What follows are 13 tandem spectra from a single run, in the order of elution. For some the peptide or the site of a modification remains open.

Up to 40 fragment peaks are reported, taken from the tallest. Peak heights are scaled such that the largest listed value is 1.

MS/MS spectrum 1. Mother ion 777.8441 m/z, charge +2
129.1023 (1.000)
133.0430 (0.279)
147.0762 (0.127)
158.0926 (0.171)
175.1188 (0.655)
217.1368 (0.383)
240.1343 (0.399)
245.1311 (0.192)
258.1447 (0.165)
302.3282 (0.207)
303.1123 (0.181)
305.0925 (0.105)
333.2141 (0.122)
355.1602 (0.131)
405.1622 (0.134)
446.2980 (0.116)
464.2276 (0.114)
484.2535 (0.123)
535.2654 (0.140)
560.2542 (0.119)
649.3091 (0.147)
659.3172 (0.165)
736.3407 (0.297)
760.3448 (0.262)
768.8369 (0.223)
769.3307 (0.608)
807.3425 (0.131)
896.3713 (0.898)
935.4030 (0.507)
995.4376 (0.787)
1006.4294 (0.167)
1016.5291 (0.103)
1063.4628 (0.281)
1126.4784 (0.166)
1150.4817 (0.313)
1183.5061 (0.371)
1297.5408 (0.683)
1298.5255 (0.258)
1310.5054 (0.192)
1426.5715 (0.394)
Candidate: KENGMVC(+57.02)SNGMTAR
Match probability: 99%
Matched intensity: 56%
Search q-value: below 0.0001
Observed mass: 1553.674 Da
Peaks accounted for: 133.04 -> Imm-C(cam), 158.09 -> y1-NH3, 175.12 -> y1, 240.13 -> b2-H2O, 258.14 -> b2, 303.11 -> internal-NGM, 355.16 -> b3-NH3, 535.27 -> y5, 560.25 -> b5, 649.31 -> y6, 659.32 -> b6, 736.34 -> y7, 768.84 -> parent-H2O(2+), 769.33 -> parent-NH3(2+), 896.37 -> y8, 995.44 -> y9, 1126.48 -> y10, 1183.51 -> y11, 1297.54 -> y12
Probably co-isolated: MLC(+57.02)SGAGAC(+57.02)NEQTR/2 at m/z 777.83, with 245.13 -> b2, 405.16 -> b3, 807.34 -> y6, 935.40 -> y8, 1063.46 -> y10

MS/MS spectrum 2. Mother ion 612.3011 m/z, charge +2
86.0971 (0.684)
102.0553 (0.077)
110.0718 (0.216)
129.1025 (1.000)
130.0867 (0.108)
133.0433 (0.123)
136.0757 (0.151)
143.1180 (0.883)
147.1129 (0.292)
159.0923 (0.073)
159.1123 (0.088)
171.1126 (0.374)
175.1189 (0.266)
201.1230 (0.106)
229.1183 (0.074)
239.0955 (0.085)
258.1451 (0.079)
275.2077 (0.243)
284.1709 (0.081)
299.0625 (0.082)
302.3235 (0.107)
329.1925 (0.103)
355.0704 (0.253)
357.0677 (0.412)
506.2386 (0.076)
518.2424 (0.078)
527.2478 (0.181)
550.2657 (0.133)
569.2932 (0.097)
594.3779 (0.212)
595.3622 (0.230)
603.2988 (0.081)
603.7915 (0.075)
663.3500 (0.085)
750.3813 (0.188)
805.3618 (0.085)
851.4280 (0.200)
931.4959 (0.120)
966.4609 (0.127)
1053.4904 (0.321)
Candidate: GLSDTSIC(+57.02)DKK
Match probability: 99%
Matched intensity: 65%
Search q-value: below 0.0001
Observed mass: 1222.588 Da
Peaks accounted for: 86.10 -> Imm-L/I, 129.10 -> y1-H2O, 130.09 -> y1-NH3, 133.04 -> Imm-C(cam), 143.12 -> a2, 147.11 -> y1, 171.11 -> b2, 201.12 -> internal-LS, 258.15 -> b3, 275.21 -> y2, 518.24 -> y9-H2O(2+), 527.25 -> y9(2+), 550.27 -> y4, 603.30 -> parent-H2O(2+), 603.79 -> parent-NH3(2+), 663.35 -> y5, 750.38 -> y6, 851.43 -> y7, 966.46 -> y8, 1053.49 -> y9

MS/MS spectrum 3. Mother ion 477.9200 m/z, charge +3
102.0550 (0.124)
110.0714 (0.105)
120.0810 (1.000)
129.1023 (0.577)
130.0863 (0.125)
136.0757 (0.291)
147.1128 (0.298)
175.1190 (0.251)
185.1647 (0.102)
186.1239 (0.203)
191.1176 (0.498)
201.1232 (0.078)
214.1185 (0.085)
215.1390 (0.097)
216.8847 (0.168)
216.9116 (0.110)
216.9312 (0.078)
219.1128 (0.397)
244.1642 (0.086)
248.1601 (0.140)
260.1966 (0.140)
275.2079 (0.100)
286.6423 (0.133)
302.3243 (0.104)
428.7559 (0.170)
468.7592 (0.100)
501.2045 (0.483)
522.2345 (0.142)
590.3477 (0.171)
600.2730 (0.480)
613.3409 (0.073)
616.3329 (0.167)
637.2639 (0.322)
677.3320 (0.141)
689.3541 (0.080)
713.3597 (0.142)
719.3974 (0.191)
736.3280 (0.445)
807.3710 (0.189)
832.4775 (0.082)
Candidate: DRNDVLESEVKK
Match probability: 99%
Matched intensity: 32%
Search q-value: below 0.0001
Observed mass: 1430.738 Da
Peaks accounted for: 102.06 -> Imm-E, 129.10 -> y1-H2O, 130.09 -> y1-NH3, 147.11 -> y1, 275.21 -> y2, 501.20 -> b4, 590.35 -> y5, 600.27 -> b5, 713.36 -> b6, 719.40 -> y6, 832.48 -> y7
Probably co-isolated: FAVDC(+57.02)SAGK/2 at m/z 477.72, with 219.11 -> b2, 522.23 -> y5, 637.26 -> y6, 736.33 -> y7, 807.37 -> y8

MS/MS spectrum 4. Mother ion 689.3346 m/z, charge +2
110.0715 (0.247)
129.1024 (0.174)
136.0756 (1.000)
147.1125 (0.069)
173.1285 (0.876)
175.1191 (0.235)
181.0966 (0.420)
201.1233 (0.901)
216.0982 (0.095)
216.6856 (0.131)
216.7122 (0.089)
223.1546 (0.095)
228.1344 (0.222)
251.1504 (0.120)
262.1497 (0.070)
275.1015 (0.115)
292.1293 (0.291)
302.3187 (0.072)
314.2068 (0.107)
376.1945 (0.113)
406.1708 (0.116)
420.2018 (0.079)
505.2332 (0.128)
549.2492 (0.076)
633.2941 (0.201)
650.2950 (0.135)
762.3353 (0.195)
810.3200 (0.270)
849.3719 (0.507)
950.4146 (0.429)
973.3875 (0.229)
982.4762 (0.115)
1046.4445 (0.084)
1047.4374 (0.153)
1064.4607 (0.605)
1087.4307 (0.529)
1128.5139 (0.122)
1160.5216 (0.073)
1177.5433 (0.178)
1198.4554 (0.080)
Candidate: SLLNTSEQENSR
Match probability: 99%
Matched intensity: 53%
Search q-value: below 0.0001
Observed mass: 1376.655 Da
Peaks accounted for: 173.13 -> a2, 175.12 -> y1, 201.12 -> b2, 216.10 -> internal-NT, 228.13 -> internal-LN, 262.15 -> y2, 314.21 -> b3, 376.19 -> y3, 505.23 -> y4, 633.29 -> y5, 762.34 -> y6, 849.37 -> y7, 950.41 -> y8, 1046.44 -> y9-H2O, 1047.44 -> y9-NH3, 1064.46 -> y9, 1160.52 -> y10-NH3, 1177.54 -> y10
Probably co-isolated: YQNYC(+57.02)TEMNR/2 at m/z 689.78, with 292.13 -> b2, 406.17 -> b3, 420.20 -> y3, 650.30 -> y5, 810.32 -> y6, 973.39 -> y7, 1087.43 -> y8

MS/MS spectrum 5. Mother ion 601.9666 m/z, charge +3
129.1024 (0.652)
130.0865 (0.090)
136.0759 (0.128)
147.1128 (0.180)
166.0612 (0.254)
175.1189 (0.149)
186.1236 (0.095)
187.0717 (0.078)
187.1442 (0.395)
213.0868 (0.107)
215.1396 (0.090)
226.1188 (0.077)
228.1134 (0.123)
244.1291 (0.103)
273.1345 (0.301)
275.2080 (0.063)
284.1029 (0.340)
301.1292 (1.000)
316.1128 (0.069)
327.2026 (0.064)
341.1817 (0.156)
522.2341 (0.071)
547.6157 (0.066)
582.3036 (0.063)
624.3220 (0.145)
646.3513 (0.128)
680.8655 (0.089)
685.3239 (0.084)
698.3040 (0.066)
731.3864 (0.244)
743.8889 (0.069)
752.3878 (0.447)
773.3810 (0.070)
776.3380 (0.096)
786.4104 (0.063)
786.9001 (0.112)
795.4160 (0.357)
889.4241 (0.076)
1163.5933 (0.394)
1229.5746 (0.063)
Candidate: YHPDKPTGDEELFKK
Match probability: 90%
Matched intensity: 52%
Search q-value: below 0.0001
Observed mass: 1802.878 Da
Peaks accounted for: 129.10 -> y1-H2O, 130.09 -> y1-NH3, 136.08 -> Imm-Y, 147.11 -> y1, 273.13 -> a2, 275.21 -> y2, 301.13 -> b2, 327.20 -> internal-KPT, 341.18 -> internal-PDK, 547.62 -> y14(3+), 582.30 -> y10(2+), 646.35 -> y11(2+), 752.39 -> y13(2+), 1163.59 -> y10

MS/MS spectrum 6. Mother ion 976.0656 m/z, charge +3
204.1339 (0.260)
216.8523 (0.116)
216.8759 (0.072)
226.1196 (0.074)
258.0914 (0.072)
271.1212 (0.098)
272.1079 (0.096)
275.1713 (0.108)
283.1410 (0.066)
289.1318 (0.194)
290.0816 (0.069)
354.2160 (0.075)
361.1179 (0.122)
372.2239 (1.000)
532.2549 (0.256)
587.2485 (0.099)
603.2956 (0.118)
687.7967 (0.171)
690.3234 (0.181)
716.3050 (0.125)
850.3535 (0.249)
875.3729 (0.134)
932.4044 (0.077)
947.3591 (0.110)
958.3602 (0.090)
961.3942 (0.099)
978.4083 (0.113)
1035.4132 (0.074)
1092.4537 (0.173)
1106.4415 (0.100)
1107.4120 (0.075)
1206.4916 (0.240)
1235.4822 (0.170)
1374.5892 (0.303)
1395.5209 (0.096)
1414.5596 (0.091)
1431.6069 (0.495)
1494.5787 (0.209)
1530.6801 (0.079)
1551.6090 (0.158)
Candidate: C(+57.02)KPC(+57.02)SLEC(+57.02)AEC(+57.02)VGPANNQC(+57.02)SAC(+57.02)PAGK with an M+1 precursor
Match probability: 90%
Matched intensity: 90%
Observed mass: 2925.175 Da (M+1 peak)
Peaks accounted for: 204.13 -> y2, 226.12 -> internal-GPA, 258.09 -> internal-PC(+57.02), 271.12 -> b2-H2O, 272.11 -> b2-NH3, 275.17 -> y3, 283.14 -> internal-PAN, 289.13 -> b2, 290.08 -> internal-EC(+57.02), 354.22 -> y4-H2O, 361.12 -> internal-EC(+57.02)A, 372.22 -> y4, 532.25 -> y5, 587.25 -> internal-PC(+57.02)SLE, 603.30 -> y6, 687.80 -> y13(2+), 690.32 -> y7, 716.31 -> y14(2+), 850.35 -> y8, 875.37 -> b7, 961.39 -> y9-NH3, 978.41 -> y9, 1035.41 -> b8, 1092.45 -> y10, 1106.44 -> b9, 1206.49 -> y11, 1235.48 -> b10, 1374.59 -> y13, 1395.52 -> b11, 1431.61 -> y14, 1494.58 -> b12, 1530.68 -> y15, 1551.61 -> b13

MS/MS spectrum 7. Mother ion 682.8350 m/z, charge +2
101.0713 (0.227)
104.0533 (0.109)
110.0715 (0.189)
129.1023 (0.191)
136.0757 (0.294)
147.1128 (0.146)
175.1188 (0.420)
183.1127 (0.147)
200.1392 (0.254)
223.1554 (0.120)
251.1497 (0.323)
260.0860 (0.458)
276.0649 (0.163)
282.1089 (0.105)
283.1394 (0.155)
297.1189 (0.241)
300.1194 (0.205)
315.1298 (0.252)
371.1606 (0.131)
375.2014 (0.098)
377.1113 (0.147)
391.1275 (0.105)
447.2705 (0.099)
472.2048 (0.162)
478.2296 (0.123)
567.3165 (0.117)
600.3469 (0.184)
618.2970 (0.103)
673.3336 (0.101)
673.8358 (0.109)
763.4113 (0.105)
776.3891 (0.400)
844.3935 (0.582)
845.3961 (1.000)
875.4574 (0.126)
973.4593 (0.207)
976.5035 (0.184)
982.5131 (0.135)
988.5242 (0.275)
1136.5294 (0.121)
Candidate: (+42.01)-SSTATVGNSLTER
Match probability: 90%
Matched intensity: 20%
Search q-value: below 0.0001
Observed mass: 1363.655 Da
Peaks accounted for: 175.12 -> y1, 300.12 -> b3-H2O, 371.16 -> b4-H2O, 472.20 -> b5-H2O, 673.84 -> parent-H2O(2+), 776.39 -> y7, 875.46 -> y8, 976.50 -> y9
Probably co-isolated: SDGMQPEGWAER/2 at m/z 681.79, with 260.09 -> b3, 375.20 -> y3, 391.13 -> b4, 618.30 -> y5, 844.39 -> y7

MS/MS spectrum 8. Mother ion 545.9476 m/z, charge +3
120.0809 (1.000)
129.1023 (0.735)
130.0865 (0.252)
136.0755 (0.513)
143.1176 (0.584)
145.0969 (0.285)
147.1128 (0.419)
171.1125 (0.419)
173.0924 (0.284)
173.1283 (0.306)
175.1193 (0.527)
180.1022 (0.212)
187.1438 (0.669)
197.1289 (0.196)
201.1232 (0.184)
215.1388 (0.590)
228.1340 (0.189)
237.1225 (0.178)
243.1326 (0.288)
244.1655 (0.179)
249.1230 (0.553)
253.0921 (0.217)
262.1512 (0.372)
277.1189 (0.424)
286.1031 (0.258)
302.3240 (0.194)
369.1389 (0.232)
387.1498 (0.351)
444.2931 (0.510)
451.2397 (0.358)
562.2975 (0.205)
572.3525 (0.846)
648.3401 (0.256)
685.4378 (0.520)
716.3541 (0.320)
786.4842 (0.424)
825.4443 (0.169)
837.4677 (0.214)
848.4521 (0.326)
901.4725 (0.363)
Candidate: AVVQELSSGKDAFER
Match probability: 60%
Observed mass: 1634.821 Da
Peaks accounted for: 120.08 -> Imm-F, 143.12 -> a2, 171.11 -> b2, 175.12 -> y1

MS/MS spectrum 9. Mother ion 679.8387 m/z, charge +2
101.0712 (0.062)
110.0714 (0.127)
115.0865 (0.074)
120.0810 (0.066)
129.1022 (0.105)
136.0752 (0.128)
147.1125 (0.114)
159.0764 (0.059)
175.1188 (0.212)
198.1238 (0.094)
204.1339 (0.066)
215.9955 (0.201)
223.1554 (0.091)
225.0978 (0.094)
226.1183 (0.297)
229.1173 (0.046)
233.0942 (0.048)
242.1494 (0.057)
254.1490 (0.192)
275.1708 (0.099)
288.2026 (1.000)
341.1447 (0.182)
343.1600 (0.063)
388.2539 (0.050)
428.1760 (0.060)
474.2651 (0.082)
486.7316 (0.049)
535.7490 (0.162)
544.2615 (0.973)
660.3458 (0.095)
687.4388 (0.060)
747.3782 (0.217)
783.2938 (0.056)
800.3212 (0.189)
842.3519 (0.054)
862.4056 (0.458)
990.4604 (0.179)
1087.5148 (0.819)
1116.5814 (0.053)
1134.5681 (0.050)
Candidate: GTIPQDSWADIR
Match probability: 99%
Matched intensity: 74%
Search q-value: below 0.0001
Observed mass: 1357.663 Da
Peaks accounted for: 101.07 -> Imm-Q, 159.08 -> b2, 175.12 -> y1, 198.12 -> internal-PQ-CO, 226.12 -> internal-PQ, 229.12 -> internal-DI, 254.15 -> b3-H2O, 288.20 -> y2, 341.14 -> internal-PQD, 428.18 -> internal-PQDS, 474.27 -> y4, 486.73 -> y8-H2O(2+), 535.75 -> y9-NH3(2+), 544.26 -> y9(2+), 660.35 -> y5, 747.38 -> y6, 862.41 -> y7, 990.46 -> y8, 1087.51 -> y9

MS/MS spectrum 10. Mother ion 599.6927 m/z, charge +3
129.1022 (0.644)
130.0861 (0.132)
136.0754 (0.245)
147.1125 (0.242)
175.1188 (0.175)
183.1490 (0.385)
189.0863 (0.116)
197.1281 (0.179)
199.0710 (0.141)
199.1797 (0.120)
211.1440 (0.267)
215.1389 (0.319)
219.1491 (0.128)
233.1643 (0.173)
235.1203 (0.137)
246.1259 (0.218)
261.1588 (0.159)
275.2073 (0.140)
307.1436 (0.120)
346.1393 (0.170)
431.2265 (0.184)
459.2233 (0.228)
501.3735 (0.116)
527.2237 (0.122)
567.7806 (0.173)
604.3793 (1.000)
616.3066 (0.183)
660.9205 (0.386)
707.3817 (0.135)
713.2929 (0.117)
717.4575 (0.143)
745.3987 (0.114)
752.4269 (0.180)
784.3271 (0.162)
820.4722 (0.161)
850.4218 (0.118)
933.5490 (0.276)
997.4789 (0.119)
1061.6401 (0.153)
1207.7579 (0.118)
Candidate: ESFLLPLQRPDLLKK
Match probability: 90%
Matched intensity: 44%
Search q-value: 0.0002
Organism: Giardia duodenalis
Observed mass: 1796.056 Da
Peaks accounted for: 129.10 -> y1-H2O, 130.09 -> y1-NH3, 147.11 -> y1, 189.09 -> a2, 199.07 -> b2-H2O, 275.21 -> y2, 346.14 -> b3-H2O, 459.22 -> b4-H2O, 501.37 -> y4, 604.38 -> y10(2+), 660.92 -> y11(2+), 707.38 -> internal-PLQRPD, 717.46 -> y12(2+), 1207.76 -> y10
Probably co-isolated: DIKPANIFLAADGYC(+57.02)K/3 at m/z 599.31, with 307.14 -> y2, 527.22 -> y4, 713.29 -> y6, 752.43 -> b7, 784.33 -> y7

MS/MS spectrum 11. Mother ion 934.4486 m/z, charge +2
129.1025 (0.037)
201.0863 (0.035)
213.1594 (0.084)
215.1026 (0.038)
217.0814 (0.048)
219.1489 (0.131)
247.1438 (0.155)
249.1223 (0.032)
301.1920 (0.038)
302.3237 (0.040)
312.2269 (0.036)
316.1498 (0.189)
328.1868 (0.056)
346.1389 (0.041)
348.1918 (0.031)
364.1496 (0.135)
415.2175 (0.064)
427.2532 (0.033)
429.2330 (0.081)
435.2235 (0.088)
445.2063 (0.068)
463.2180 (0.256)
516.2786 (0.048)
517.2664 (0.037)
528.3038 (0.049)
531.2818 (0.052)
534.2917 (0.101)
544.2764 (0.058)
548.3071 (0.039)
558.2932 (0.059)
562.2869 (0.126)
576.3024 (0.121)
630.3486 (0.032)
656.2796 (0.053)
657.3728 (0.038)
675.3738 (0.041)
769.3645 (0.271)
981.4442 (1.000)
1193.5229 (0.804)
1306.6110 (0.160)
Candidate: VFTDVLPDPDLGTC(+57.02)YR
Match probability: 99%
Matched intensity: 84%
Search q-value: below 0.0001
Organism: Giardia duodenalis
Observed mass: 1866.883 Da
Peaks accounted for: 213.16 -> internal-VL, 215.10 -> internal-DV, 217.08 -> internal-TD, 219.15 -> a2, 247.14 -> b2, 249.12 -> internal-FT, 316.15 -> internal-TDV, 328.19 -> internal-DVL, 346.14 -> internal-FTD-H2O, 348.19 -> b3, 364.15 -> internal-FTD, 429.23 -> internal-TDVL, 435.22 -> a4, 445.21 -> b4-H2O, 463.22 -> b4, 534.29 -> a5, 544.28 -> b5-H2O, 562.29 -> b5, 656.28 -> y5, 675.37 -> b6, 769.36 -> y6, 981.44 -> y8, 1193.52 -> y10, 1306.61 -> y11

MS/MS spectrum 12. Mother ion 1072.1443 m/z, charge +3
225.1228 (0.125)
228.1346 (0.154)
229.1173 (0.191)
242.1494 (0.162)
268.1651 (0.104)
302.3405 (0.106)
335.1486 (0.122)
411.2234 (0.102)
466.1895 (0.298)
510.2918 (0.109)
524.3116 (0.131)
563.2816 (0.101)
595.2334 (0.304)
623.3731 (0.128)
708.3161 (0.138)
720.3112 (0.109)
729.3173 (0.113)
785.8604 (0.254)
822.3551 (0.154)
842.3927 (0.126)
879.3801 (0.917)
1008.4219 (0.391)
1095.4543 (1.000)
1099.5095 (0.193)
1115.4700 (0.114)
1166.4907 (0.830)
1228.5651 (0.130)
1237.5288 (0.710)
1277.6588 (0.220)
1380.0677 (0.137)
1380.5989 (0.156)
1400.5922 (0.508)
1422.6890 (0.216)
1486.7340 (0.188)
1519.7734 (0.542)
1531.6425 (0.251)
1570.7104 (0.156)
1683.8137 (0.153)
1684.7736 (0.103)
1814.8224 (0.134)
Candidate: IDVQGGLQDDHGYTALMYAASEGNLEMC(+57.02)R
Match probability: 99%
Matched intensity: 66%
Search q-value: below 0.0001
Observed mass: 3213.411 Da
Peaks accounted for: 228.13 -> internal-VQ, 229.12 -> b2, 242.15 -> internal-LQ, 335.15 -> y2, 466.19 -> y3, 595.23 -> y4, 708.32 -> y5, 785.86 -> b15(2+), 822.36 -> y6, 879.38 -> y7, 1008.42 -> y8, 1095.45 -> y9, 1166.49 -> y10, 1237.53 -> y11, 1400.59 -> y12, 1531.64 -> y13, 1570.71 -> b15, 1814.82 -> b17

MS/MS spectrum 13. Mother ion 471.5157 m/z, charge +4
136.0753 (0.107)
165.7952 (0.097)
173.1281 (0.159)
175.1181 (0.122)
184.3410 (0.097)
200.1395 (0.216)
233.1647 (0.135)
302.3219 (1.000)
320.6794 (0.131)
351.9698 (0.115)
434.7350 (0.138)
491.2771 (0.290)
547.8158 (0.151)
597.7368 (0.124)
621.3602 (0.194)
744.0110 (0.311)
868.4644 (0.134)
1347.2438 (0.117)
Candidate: NLSDIVFLLLDHEAKR
Match probability: 90%
Matched intensity: 38%
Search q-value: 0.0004
Observed mass: 1882.034 Da
Peaks accounted for: 175.12 -> y1, 200.14 -> a2, 320.68 -> y5(2+), 434.74 -> y7(2+), 491.28 -> y8(2+), 547.82 -> y9(2+), 621.36 -> y10(2+), 868.46 -> y7

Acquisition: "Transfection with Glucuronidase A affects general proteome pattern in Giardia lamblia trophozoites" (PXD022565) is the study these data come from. Source species: Giardia duodenalis assemblage B. Sample details: strain: WBC6; material: trophozoites; genotype: wild type (untransfected); medium: modified TYI-S-33. Enzyme: trypsin. Fragment spectra were generated by HCD and measured on Q Exactive HF.